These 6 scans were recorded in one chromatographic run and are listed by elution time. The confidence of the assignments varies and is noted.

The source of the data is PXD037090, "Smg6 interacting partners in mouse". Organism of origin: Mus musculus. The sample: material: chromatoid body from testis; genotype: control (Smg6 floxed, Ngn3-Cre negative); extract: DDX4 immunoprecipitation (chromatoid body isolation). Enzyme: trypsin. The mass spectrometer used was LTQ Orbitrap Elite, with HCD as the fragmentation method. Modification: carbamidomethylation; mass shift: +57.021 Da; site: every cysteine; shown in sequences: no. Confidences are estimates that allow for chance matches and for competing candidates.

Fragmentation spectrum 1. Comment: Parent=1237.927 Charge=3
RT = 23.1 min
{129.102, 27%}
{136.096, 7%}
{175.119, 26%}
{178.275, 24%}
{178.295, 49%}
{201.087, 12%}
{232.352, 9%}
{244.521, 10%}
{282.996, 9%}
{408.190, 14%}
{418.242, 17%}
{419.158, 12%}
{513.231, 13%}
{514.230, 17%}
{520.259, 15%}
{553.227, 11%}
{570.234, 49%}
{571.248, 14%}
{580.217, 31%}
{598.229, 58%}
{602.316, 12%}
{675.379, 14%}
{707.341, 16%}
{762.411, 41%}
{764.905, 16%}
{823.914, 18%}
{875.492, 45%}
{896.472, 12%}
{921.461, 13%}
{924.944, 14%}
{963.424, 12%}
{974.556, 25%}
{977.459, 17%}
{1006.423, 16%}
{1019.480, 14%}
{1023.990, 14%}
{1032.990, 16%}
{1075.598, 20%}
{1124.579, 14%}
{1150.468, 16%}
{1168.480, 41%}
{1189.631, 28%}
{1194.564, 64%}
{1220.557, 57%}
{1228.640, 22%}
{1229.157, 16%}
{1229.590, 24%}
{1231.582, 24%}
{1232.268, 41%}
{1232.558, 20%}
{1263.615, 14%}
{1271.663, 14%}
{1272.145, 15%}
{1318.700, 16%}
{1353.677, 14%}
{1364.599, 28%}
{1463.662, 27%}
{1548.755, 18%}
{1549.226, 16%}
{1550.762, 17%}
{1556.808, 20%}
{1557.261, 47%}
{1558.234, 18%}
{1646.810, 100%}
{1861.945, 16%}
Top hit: EAMEHPYFYPVVKEQSQ[Deamidated]PCAENTVLSSGLTAAR picked at isotope +1 - 65%; alternatively EAMEHPYFYPVVKEQ[Deamidated]SQPCAENTVLSSGLTAAR picked at isotope +1 - 15%; alternatively EAMEHPYFYPVVKEQSQPCAENTVLSSGLTAAR picked at isotope +2 - 5%
Marked peaks (top candidate): y1 = 175.119, b2 = 201.087, int. PYF = 408.190, y4 = 418.242, a5 = 570.234, b5-H2O = 580.217, b5 = 598.229, y7 = 675.379, y8 = 762.411, y16 2+ = 823.914, y9 = 875.492, b15 2+ = 924.944, y10 = 974.556, y11 = 1075.598, b9-H2O = 1150.468, b9 = 1168.480, precursor-H2O 3+ = 1231.582, y24-NH3 2+ = 1263.615, y24 2+ = 1272.145, y13 = 1318.700, y25 2+ = 1353.677, b11 = 1364.599, b12 = 1463.662, y28-NH3 2+ = 1548.755, y28 2+ = 1557.261, y16 = 1646.810

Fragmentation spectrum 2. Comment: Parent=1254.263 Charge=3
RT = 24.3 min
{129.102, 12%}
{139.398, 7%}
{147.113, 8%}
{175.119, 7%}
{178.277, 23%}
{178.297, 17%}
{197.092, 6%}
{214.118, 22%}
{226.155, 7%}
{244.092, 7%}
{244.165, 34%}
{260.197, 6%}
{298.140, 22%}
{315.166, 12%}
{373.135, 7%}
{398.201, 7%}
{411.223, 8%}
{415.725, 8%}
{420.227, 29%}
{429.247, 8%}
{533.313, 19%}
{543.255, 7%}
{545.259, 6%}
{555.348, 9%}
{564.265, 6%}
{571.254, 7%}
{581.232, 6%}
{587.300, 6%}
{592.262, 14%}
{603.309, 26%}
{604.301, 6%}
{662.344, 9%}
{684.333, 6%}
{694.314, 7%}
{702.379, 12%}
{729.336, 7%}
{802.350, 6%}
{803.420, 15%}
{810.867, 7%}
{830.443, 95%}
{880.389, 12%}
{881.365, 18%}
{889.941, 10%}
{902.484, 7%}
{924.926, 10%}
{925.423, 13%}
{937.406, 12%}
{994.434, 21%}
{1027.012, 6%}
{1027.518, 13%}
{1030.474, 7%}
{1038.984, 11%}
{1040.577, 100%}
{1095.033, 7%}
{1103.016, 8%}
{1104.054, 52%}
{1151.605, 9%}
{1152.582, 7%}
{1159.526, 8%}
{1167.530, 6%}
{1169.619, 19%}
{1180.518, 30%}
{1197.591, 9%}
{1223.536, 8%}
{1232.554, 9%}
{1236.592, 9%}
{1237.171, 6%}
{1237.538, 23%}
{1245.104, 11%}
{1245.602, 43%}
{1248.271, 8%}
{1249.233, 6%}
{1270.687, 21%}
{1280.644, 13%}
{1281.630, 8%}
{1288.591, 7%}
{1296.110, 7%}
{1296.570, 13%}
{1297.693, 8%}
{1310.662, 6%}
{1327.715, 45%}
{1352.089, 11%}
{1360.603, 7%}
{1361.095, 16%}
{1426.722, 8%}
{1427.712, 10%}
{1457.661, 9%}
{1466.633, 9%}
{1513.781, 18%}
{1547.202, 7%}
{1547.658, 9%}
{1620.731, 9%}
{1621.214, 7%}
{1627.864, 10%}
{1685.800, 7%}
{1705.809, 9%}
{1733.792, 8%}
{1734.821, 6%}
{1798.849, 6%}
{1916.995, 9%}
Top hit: VNTTEEENFKQHYIDLNEEEQEPLPAELCLK picked at isotope +1 - 98%
Modified residues: only the fixed ones
Chemical formula: C163H251N41O59S
Calculated monoisotopic mass: 3758.7622 Da
Marked peaks: y1-H2O = 129.102, y1 = 147.113, b2-NH3 = 197.092, b2 = 214.118, y2 = 260.197, b3-NH3 = 298.140, b3 = 315.166, int. EEN = 373.135, b4-H2O = 398.201, int. LPAE = 411.223, y7 2+ = 415.725, y3 = 420.227, y4 = 533.313, b5 = 545.259, int. PAELC = 571.254, int. PAELCL = 684.333, b12 2+ = 729.336, b13-NH3 2+ = 802.350, b13 2+ = 810.867, y7 = 830.443, b15 2+ = 924.926, b15 2+ M+1 = 925.423, y9 = 1040.577, b18 2+ = 1103.016, y10-H2O = 1151.605, y10-NH3 = 1152.582, b19 2+ = 1167.530, y10 = 1169.619, b20-NH3 2+ = 1223.536, y11-NH3 = 1280.644, y11 = 1297.693, b22-NH3 2+ = 1352.089, b22 2+ = 1360.603, b22 2+ M+1 = 1361.095, y12 = 1426.722, b12 = 1457.661, b13 = 1620.731, a14 = 1705.809, b14 = 1733.792, y15 = 1798.849

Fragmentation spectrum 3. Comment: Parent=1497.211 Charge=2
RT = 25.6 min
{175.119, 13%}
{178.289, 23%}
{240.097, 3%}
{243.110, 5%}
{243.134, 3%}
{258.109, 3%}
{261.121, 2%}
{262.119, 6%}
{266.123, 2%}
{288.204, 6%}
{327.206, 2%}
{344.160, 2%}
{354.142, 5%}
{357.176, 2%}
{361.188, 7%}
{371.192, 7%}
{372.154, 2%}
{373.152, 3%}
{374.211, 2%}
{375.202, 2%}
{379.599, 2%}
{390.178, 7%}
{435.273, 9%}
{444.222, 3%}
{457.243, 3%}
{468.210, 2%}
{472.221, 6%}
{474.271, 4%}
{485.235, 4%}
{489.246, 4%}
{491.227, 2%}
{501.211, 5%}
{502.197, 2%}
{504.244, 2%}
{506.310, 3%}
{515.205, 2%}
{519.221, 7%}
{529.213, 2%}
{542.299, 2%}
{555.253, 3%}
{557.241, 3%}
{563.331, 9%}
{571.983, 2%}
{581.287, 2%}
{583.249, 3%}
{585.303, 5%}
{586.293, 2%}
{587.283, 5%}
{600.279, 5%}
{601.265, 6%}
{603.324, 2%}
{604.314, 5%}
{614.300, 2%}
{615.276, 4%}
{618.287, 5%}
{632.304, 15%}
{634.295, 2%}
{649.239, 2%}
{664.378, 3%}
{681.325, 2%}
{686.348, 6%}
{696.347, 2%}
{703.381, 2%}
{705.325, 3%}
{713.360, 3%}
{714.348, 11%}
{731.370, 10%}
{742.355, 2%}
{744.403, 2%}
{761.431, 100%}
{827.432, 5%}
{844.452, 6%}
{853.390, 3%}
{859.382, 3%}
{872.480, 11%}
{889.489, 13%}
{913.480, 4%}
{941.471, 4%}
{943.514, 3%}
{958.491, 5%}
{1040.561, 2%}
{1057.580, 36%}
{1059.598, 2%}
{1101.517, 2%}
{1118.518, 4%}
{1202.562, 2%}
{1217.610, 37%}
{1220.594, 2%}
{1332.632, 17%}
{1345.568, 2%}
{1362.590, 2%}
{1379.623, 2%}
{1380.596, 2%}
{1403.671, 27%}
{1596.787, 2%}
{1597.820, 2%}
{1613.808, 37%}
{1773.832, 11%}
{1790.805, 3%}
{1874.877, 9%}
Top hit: IEQNFVLNCTCPIADCPAQPTGAFIR picked at isotope +1 - 99%
Modified residues: only the fixed ones
Chemical formula: C129H202N36O40S3
Calculated monoisotopic mass: 2991.4041 Da
Marked peaks: y1 = 175.119, int. EQ-H2O = 240.097, int. QN = 243.110, b2 = 243.134, int. EQ = 258.109, int. NF = 262.119, y2 = 288.204, int. EQN-H2O = 354.142, int. NFV = 361.188, b3 = 371.192, int. EQN = 372.154, int. QNF = 390.178, y3 = 435.273, a4 = 457.243, b4-NH3 = 468.210, int. TCPI = 472.221, int. NFVL = 474.271, b4 = 485.235, int. QNFV = 489.246, y4 = 506.310, int. EQNF = 519.221, int. PIADC = 557.241, y5 = 563.331, b5-H2O = 614.300, b5-NH3 = 615.276, b5 = 632.304, y6 = 664.378, a6 = 703.381, b6-H2O = 713.360, b6-NH3 = 714.348, b6 = 731.370, y7-NH3 = 744.403, y7 = 761.431, b7-NH3 = 827.432, b7 = 844.452, y8 = 889.489, b8-NH3 = 941.471, b8 = 958.491, y10-NH3 = 1040.561, y10 = 1057.580, b9-NH3 = 1101.517, b9 = 1118.518, b10-NH3 = 1202.562, y11 = 1217.610, y12 = 1332.632, b11-NH3 = 1362.590, b11 = 1379.623, y13 = 1403.671, y15-NH3 = 1596.787, y15 = 1613.808, y16 = 1773.832, y17 = 1874.877

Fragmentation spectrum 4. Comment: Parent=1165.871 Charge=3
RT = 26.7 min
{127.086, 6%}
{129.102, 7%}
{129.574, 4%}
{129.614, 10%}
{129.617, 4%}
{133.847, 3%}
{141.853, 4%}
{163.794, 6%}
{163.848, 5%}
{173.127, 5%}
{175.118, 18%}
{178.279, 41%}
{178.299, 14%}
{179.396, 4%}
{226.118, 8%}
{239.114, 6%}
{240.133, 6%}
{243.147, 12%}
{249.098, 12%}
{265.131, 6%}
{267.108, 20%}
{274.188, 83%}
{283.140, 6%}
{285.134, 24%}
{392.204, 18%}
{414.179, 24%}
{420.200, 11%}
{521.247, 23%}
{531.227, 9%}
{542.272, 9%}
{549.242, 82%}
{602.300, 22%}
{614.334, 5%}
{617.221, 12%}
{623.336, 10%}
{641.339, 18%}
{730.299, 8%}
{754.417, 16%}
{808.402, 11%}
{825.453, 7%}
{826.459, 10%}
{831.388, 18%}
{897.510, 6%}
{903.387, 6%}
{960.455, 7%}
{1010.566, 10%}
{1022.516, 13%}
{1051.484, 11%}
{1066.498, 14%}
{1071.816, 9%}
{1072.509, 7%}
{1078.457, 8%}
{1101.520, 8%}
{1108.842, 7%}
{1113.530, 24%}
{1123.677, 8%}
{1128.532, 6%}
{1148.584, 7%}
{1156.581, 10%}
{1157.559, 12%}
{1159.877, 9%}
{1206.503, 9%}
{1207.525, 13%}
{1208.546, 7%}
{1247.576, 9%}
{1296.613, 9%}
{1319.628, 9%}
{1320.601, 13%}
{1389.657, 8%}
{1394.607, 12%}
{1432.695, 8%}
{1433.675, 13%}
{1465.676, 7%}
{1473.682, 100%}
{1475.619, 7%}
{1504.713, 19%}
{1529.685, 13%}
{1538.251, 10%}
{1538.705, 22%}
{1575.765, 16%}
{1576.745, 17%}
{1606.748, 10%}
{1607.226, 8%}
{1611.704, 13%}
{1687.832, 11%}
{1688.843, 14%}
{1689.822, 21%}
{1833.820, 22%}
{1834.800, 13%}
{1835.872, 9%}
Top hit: GPQHEPAGEVGSFPRDPGGLDELAMTEMEADVR picked at isotope +1 - 90%
Modified residues: none
Chemical formula: C147H228N42O53S2
Calculated monoisotopic mass: 3493.5878 Da
Marked peaks: a2 = 127.086, y1 = 175.118, int. PAG = 226.118, b3-H2O = 265.131, y2 = 274.188, b3 = 283.140, a4 = 392.204, b4 = 420.200, b11-H2O 2+ = 521.247, b5-H2O = 531.227, b5 = 549.242, b16 2+ = 831.388, b9 = 903.387, y20 2+ = 1101.520, precursor-NH3 3+ = 1159.877, y11-H2O = 1247.576, y24 2+ = 1296.613, y26 2+ = 1389.657, y12 = 1394.607, y28 2+ = 1473.682, b15-NH3 = 1529.685, y30 2+ = 1606.748, y17 = 1833.820

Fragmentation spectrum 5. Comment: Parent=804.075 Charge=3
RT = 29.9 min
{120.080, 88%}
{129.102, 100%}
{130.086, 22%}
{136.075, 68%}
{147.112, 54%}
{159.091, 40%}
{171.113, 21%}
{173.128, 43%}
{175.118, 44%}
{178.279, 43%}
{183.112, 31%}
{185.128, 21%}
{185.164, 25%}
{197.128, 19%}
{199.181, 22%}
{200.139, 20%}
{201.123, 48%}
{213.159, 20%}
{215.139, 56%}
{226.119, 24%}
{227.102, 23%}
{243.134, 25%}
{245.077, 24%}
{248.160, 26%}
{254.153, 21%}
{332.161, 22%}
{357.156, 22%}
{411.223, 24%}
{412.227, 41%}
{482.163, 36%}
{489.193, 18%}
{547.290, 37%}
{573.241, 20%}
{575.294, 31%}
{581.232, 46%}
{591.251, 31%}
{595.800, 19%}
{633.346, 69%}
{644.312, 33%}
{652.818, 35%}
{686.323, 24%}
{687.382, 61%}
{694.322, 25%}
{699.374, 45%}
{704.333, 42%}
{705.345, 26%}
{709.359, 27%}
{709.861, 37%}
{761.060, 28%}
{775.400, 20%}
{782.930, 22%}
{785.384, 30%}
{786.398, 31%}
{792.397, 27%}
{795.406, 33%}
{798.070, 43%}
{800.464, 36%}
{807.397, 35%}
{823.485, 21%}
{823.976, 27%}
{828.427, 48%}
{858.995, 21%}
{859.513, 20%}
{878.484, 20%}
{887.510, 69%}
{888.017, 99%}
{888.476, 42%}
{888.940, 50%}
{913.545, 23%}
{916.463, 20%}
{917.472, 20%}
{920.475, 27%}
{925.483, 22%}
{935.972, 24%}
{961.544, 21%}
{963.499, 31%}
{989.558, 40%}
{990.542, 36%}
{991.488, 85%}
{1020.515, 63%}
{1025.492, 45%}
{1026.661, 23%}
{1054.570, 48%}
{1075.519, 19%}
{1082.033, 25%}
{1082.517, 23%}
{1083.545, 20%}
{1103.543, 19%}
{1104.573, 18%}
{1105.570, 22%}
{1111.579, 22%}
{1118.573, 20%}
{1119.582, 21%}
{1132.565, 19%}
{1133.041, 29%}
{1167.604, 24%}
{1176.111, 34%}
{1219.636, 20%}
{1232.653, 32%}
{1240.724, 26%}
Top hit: ELPRHPPTFDNLYEYFITR picked at isotope +2 - 90%
Modified residues: none
Chemical formula: C113H162N28O31
Calculated monoisotopic mass: 2407.1961 Da
Marked peaks: immonium F = 120.080, immonium Y = 136.075, y1 = 175.118, a2 = 215.139, b2 = 243.134, b10 2+ = 595.800, b5 = 633.346, b11-NH3 2+ = 644.312, b11 2+ = 652.818, y5 = 699.374, b12 2+ = 709.359, b12 2+ M+1 = 709.861, y6 = 828.427, y7 = 991.488, y17 2+ = 1083.545, y8 = 1104.573, y8 M+1 = 1105.570

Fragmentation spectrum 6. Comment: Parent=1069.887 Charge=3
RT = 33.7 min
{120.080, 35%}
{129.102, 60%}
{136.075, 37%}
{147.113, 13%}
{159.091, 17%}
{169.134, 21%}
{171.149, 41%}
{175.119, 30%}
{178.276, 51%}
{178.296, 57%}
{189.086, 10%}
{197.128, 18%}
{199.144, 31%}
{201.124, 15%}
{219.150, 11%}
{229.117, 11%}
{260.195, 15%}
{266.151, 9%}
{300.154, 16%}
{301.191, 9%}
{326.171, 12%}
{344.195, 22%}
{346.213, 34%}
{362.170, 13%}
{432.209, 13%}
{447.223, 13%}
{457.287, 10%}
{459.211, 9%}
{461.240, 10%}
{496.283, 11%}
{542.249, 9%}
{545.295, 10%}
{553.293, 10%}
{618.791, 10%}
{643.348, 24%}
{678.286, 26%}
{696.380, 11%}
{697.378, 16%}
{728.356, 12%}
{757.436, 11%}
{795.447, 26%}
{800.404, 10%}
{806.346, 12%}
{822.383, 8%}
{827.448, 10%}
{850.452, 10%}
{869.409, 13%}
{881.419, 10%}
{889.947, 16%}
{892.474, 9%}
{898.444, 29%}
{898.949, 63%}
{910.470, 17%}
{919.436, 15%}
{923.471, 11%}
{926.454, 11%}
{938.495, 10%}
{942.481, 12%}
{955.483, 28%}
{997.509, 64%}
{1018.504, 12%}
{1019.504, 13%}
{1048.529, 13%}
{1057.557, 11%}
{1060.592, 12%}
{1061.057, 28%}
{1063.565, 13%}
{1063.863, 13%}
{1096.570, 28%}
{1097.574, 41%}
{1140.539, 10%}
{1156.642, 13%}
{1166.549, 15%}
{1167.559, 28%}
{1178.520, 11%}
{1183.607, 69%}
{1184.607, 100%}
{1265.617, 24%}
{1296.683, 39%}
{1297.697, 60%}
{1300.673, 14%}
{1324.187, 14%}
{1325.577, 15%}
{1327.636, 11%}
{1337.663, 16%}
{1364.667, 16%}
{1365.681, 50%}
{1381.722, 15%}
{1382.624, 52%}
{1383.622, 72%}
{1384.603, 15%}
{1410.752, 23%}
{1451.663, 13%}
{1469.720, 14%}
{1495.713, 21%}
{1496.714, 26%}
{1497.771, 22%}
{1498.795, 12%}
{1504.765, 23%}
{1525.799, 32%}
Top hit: VVFVDYGDRDVVSTKDILSVSDVFFQVR picked at isotope +3 - 90%
Modified residues: none
Chemical formula: C146H226N36O45
Calculated monoisotopic mass: 3203.6503 Da
Marked peaks: immonium F = 120.080, immonium Y = 136.075, a2 = 171.149, y1 = 175.119, b2 = 199.144, b3 = 346.213, int. FVD = 362.170, int. STKD = 432.209, y7-NH3 2+ = 447.223, int. VFVD = 461.240, y5 = 696.380, y5 M+1 = 697.378, y6 = 795.447, b16-NH3 2+ = 889.947, y7-H2O = 892.474, b16 2+ = 898.444, b16 2+ M+1 = 898.949, y7 = 910.470, y8 = 997.509, y9 = 1096.570, y9 M+1 = 1097.574, b10 = 1166.549, b10 M+1 = 1167.559, y10 = 1183.607, y10 M+1 = 1184.607, b11 = 1265.617, y11 = 1296.683, y11 M+1 = 1297.697, b12 = 1364.667, b12 M+1 = 1365.681